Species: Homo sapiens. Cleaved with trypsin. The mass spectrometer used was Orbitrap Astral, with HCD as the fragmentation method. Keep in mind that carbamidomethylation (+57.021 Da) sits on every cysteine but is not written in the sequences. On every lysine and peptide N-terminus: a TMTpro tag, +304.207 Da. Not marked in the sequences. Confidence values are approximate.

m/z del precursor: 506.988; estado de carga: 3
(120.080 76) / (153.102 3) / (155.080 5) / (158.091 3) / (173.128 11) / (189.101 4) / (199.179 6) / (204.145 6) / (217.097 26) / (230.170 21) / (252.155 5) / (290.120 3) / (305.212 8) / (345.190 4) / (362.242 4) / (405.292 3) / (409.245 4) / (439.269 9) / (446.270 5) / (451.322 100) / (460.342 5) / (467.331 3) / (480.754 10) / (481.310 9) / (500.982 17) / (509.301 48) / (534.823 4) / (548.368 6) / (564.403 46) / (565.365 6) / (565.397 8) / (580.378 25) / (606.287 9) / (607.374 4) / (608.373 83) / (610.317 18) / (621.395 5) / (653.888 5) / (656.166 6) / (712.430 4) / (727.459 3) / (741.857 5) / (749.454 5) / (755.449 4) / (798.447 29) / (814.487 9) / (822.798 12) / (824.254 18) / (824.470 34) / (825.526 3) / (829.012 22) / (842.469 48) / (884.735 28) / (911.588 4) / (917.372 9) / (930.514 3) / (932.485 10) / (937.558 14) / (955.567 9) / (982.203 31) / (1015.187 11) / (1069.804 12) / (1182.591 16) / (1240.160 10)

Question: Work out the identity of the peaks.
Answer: 451.322 y1 +K | 564.403 y2 +I | 911.588 y5 +FSL | 362.242 b1 +G | 509.301 b2 +F | 608.373 b3 +V | 755.449 b4 +F | 842.469 b5 +S | 955.567 b6 +L | 824.470 b5-H2O | 937.558 b6-H2O | 481.310 a2 | 580.378 a3 | 500.982 precursor-H2O 3+ | 120.080 imm F | 305.212 cleaved tag

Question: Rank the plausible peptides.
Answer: GFVFSLIK
Chance of being right: 0.99

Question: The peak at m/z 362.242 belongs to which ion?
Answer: The ion observed at m/z 362.242 is b1. It represents the first residue (G), charge 1+.